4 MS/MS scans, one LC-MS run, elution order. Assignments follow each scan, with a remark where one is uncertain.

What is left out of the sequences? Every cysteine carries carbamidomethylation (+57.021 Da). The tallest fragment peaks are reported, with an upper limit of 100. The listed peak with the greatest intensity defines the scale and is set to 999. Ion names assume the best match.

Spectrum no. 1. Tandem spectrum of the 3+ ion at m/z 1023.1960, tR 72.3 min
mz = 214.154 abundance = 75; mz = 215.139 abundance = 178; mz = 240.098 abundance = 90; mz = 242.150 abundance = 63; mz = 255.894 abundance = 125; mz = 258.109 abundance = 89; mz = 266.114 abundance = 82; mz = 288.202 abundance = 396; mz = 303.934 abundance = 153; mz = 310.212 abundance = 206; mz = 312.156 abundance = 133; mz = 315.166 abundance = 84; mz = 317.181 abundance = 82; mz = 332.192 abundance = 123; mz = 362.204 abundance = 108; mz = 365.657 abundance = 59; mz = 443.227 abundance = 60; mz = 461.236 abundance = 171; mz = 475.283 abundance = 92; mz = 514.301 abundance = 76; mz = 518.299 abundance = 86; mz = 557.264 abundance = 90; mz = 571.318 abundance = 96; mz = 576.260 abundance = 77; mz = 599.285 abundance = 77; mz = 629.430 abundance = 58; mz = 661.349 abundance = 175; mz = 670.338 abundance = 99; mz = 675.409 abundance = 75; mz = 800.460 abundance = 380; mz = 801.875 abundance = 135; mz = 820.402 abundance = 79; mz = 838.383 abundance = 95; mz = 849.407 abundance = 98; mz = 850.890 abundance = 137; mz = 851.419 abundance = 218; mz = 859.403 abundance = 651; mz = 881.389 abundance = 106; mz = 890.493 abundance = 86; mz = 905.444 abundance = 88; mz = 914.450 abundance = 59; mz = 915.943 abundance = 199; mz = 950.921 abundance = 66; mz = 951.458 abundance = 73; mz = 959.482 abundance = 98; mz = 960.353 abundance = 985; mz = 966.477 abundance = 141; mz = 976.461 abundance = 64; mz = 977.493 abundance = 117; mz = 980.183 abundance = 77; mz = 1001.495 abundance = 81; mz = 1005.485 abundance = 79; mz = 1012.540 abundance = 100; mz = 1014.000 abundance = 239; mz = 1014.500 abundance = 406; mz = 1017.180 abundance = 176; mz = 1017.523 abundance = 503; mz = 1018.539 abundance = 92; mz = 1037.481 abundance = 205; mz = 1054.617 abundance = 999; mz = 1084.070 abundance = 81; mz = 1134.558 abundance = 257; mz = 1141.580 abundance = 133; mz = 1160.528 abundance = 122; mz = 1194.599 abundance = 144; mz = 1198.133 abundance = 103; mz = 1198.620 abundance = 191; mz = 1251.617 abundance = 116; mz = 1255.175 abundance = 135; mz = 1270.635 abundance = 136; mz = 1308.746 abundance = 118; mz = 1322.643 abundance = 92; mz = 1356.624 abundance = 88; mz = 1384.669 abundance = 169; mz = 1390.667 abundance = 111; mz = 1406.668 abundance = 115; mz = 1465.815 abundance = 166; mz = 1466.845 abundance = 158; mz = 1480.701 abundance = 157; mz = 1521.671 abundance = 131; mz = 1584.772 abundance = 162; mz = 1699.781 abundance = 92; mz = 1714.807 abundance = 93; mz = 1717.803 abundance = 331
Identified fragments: 288.20 -> y2 +IR, 514.30 -> y4 +PE, 571.32 -> y5 +G, 800.46 -> y7 +TK, 1465.82 -> y14, 1054.62 -> y19^2+, 960.35 -> b9, 801.88 -> b14^2+, 1699.78 -> b15 +P, 1134.56 -> b21^2+, 1390.67 -> b26^2+, 976.46 -> b18-17^2+, 1017.18 -> precursor-18^3+, 1017.52 -> precursor-17^3+, 242.15 -> internal AVA
Peptide: EATESFASDPILYRPVAVALDTKGPEIR and a sodium ion in place of a proton (+21.982 Da), position not fixed by the fragments 40%

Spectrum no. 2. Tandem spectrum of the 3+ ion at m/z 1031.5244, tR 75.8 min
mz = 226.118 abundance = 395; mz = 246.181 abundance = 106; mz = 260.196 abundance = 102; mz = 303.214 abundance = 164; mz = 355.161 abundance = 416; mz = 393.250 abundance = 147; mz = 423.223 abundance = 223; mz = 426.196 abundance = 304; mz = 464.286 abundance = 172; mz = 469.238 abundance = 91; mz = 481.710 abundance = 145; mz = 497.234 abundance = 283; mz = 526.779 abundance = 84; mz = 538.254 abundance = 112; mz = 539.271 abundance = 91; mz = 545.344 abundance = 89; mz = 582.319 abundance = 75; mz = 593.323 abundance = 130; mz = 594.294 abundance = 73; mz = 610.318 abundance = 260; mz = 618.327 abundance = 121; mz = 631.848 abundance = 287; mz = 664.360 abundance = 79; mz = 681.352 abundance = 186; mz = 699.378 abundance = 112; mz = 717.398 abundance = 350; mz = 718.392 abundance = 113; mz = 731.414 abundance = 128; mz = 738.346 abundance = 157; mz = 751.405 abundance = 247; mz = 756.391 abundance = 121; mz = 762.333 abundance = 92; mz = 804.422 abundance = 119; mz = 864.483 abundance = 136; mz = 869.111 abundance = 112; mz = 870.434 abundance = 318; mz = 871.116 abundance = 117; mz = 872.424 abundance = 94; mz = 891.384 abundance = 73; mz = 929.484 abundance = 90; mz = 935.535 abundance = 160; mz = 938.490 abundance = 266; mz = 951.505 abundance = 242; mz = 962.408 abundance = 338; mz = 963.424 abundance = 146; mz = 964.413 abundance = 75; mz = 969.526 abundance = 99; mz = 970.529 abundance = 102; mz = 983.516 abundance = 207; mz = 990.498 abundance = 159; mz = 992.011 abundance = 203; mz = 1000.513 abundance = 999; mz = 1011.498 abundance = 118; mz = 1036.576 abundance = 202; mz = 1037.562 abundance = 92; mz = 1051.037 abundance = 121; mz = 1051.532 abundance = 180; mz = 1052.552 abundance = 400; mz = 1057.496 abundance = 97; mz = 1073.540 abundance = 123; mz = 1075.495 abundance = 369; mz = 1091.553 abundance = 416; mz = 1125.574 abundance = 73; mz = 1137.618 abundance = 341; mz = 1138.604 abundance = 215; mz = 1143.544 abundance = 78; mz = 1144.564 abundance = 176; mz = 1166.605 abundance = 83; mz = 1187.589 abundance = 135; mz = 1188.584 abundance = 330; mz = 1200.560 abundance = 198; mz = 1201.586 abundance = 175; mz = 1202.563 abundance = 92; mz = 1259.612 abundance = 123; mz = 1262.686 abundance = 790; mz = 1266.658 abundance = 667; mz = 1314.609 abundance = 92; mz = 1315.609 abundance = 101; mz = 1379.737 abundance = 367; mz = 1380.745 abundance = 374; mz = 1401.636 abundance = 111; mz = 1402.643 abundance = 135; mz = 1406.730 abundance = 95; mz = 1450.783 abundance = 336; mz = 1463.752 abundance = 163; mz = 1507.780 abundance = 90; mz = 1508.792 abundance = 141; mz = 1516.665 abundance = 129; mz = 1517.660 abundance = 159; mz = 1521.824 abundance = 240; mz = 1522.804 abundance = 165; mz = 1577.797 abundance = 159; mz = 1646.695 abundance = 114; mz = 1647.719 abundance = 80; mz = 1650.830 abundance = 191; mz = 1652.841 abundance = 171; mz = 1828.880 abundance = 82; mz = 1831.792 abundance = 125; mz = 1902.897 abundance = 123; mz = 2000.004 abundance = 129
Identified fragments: 303.21 -> y2 +KR, 545.34 -> y4 +LE, 731.41 -> y5 +W, 951.51 -> y7 +GY, 1052.55 -> y8 +T, 526.78 -> y8^2+, 1262.69 -> y10 +PI, 631.85 -> y10^2+, 1406.73 -> y12 +GS, 1463.75 -> y13 +G, 1577.80 -> y14 +N, 2000.00 -> y18, 1000.51 -> y18^2+, 1051.04 -> y19^2+ +T, 1187.59 -> y21^2+ +SW, 618.33 -> b6, 717.40 -> b7 +V, 804.42 -> b8 +S, 990.50 -> b9 +W, 1091.55 -> b10 +T, 1828.88 -> b18, 992.01 -> y18-17^2+, 699.38 -> b7-18, 1073.54 -> b10-18, 1380.75 -> b13-18, 1011.50 -> b20-17^2+, 423.22 -> internal PPLD, 497.23 -> internal PLDNG, 1051.53 -> y19^2+ 13C
Peptide: TKGSMLVSWTPPLDNGGSPITGYWLEKR selected as M+2 99%
Protein: Titin (Ttn, A2ASS6)
Protein's organism: Mus musculus

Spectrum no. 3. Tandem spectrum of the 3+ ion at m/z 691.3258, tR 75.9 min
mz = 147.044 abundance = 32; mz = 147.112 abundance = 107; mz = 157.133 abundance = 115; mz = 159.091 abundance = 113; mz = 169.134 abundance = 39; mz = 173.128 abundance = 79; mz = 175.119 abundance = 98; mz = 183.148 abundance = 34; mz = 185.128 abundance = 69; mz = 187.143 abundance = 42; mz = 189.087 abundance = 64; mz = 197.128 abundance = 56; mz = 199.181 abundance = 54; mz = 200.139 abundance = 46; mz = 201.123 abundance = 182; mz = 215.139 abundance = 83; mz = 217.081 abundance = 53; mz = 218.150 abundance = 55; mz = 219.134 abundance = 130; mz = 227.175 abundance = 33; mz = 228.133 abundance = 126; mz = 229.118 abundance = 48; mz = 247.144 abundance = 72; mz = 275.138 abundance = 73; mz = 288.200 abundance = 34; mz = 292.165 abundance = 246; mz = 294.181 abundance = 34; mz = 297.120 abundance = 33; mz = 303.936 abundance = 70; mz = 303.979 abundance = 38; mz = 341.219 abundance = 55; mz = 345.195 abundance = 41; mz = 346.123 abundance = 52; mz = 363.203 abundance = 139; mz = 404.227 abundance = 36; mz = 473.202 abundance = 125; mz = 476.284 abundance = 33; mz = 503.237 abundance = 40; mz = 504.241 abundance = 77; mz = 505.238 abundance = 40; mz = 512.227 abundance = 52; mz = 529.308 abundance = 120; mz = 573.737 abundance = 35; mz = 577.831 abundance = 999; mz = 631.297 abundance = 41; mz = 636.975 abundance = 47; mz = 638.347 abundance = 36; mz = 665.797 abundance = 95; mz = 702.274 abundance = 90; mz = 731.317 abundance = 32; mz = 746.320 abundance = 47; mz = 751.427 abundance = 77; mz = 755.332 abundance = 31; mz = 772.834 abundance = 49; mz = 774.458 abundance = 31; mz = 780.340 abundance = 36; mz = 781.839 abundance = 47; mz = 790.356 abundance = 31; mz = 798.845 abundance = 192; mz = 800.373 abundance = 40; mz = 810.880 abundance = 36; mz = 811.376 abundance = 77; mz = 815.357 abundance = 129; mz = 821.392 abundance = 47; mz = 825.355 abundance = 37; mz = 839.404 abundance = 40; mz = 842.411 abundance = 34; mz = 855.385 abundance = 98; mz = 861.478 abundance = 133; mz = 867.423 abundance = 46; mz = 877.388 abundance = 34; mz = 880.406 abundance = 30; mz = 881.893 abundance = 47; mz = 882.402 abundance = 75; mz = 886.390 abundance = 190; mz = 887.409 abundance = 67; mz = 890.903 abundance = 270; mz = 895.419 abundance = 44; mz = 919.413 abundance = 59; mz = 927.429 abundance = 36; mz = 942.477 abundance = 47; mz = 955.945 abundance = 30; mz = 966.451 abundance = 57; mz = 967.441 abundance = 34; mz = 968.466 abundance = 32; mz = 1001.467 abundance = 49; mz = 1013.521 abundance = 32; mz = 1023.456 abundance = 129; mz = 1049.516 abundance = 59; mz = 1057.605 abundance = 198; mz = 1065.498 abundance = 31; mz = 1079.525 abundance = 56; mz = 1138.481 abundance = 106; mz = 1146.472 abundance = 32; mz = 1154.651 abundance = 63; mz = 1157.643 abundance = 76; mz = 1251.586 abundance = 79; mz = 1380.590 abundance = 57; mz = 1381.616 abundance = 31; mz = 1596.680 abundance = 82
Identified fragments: 219.13 -> y2 +SI, 702.27 -> y6, 815.36 -> y7 +L, 886.39 -> y8 +A, 1023.46 -> y9 +H, 512.23 -> y9^2+, 1138.48 -> y10 +D, 1380.59 -> y12 +EL, 755.33 -> y13^2+ +E, 1596.68 -> y14 +S, 798.85 -> y14^2+, 855.39 -> y15^2+ +I, 890.90 -> y16^2+ +A, 292.17 -> b2 +YK, 363.20 -> b3 +A, 476.28 -> b4 +I, 1049.52 -> b9, 811.38 -> b14^2+, 927.43 -> b16^2+ +MT, 201.12 -> y2-18, 746.32 -> y13-18^2+, 881.89 -> y16-18^2+, 882.40 -> y16-17^2+, 275.14 -> b2-17, 345.20 -> b3-18, 346.12 -> internal SEE
Peptide: YKAISEELDHALNDMTSI + a sodium ion in place of a proton (+21.982 Da) (site open) 90%
Protein: Tropomyosin alpha-1 chain (Tpm1, P58771)
Protein's organism: Mus musculus

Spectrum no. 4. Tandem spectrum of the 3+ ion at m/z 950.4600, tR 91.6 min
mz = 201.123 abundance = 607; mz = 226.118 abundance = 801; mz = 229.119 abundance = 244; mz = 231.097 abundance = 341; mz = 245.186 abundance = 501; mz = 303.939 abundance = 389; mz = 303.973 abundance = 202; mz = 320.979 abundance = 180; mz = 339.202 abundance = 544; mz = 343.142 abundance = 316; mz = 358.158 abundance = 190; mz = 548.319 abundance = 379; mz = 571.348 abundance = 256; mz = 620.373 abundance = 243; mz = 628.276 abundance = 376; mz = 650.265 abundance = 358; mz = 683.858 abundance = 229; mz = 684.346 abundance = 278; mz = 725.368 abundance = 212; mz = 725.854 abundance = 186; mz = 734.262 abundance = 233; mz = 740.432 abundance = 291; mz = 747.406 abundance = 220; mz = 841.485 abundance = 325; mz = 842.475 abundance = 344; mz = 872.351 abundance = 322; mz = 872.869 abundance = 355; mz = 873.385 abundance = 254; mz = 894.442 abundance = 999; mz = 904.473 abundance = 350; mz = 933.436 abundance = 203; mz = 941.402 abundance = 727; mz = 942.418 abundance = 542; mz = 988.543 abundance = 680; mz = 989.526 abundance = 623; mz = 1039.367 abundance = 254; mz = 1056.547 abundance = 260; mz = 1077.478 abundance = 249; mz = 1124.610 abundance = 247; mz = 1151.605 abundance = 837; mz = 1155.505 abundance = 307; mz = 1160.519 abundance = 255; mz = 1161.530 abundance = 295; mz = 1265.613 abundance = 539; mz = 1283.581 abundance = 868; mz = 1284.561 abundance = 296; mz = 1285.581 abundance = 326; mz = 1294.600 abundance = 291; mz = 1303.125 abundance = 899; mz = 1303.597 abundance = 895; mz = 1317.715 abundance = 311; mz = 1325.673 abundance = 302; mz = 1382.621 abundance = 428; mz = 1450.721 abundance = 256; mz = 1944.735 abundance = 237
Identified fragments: 245.19 -> y2 +LI, 1283.58 -> y11, 1382.62 -> y12 +V, 740.43 -> b6, 841.49 -> b7 +T, 988.54 -> b8 +F, 1151.61 -> b9 +Y, 683.86 -> b11^2+ +NT, 1160.52 -> b19^2+, 1303.13 -> b22^2+ +VAD, 1303.60 -> y22-17^2+, 1450.72 -> b12-17, 725.37 -> b12-18^2+, 725.85 -> b12-17^2+, 1294.60 -> b22-17^2+, 343.14 -> internal PMN, 628.28 -> internal PMNVAD
Peptide: ILRDIETFYNTTVEEMPMNVADLI + a sodium ion in place of a proton (+21.982 Da) (site open) 40%

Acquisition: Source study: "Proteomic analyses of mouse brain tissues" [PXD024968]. Organism: Mus musculus. Digestion of the proteins employed trypsin. The fragmentation method was HCD, and the measurements were made on Q Exactive HF.